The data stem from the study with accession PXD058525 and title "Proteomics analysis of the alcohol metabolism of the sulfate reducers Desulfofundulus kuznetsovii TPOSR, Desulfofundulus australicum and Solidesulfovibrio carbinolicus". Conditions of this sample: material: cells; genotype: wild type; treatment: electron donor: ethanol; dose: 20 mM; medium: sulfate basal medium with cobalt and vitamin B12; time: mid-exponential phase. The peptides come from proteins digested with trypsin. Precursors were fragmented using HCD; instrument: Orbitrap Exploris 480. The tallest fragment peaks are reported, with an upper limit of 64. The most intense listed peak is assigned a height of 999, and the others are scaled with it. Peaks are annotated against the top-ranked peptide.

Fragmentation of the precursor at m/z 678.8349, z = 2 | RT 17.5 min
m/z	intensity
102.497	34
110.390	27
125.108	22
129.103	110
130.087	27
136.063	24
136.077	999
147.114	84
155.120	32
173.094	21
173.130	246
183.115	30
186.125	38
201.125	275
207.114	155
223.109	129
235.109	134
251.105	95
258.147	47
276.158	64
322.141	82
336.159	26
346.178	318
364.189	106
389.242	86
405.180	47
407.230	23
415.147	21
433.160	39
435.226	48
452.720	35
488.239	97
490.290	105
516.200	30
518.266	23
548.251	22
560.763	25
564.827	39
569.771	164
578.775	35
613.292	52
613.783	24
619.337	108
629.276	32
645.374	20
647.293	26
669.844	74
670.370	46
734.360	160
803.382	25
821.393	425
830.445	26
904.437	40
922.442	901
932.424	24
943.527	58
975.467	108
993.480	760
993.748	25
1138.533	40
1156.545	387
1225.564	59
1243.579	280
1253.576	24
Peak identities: y1 = 147.114 | y2 = 276.158 | y3 = 389.242 | y4 = 490.290 | y5 = 619.337 | y6 = 734.360 | y7 = 821.393 | y8 = 922.442 | y9 = 993.480 | y10 = 1156.545 | y10²⁺ = 578.775 | y11 = 1243.579 | b2 = 201.125 | b3 = 364.189 | b4 = 435.226 | y1-H2O = 129.103 | y1-NH3 = 130.087 | y2-H2O = 258.147 | y7-H2O = 803.382 | y8-H2O = 904.437 | y8-H2O²⁺ = 452.720 | y9-H2O = 975.467 | y9-H2O²⁺ = 488.239 | y10-H2O = 1138.533 | y10-H2O²⁺ = 569.771 | y11-H2O = 1225.564 | y11-H2O²⁺ = 613.292 | y11-NH3²⁺ = 613.783 | b2-H2O = 183.115 | b3-H2O = 346.178 | b5-H2O = 518.266 | a2 = 173.130 | a4 = 407.230 | internal-AT = 173.094 | internal-YA-CO = 207.114 | internal-SY-CO = 223.109 | internal-YA = 235.109 | internal-SY = 251.105 | internal-SYA = 322.141 | internal-YAT = 336.159 | internal-TSDE = 433.160 | imm. Y = 136.077
Hits:
* LSYATSDETLEK 0.99
Modifications: none
Elemental formula: C58H93N13O24
Theoretical neutral mass: 1355.6456 Da
Intensity explained: 91%
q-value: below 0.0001
Protein match: Aminotransferase (C3Y92_19775, A0A4P6HQE7)
Location: 368-379
Order not fixed by the main ion series: none